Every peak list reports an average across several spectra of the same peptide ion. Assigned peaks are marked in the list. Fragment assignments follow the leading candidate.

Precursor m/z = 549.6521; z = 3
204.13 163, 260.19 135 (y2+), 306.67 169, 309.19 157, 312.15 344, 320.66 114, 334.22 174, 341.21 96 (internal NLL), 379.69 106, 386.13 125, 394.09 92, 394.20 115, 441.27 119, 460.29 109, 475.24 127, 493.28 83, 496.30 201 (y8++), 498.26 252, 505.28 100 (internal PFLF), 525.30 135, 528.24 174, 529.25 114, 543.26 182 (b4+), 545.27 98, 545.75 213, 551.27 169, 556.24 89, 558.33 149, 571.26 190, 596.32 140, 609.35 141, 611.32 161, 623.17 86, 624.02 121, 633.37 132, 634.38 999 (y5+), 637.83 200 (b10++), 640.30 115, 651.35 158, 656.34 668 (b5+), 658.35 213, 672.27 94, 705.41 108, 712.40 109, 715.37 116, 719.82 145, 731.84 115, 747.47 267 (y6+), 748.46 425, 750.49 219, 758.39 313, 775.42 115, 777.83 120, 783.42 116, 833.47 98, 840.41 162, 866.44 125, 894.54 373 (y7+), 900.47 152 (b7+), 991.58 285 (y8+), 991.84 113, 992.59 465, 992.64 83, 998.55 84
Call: KHNYIPFLFNLLK
ID confidence: confident
Modified residues: none
Elemental formula: C82H123N19O17
Monoisotopic mass: 1645.9344 Da

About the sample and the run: The sample is from Zea mays. These are CID spectra.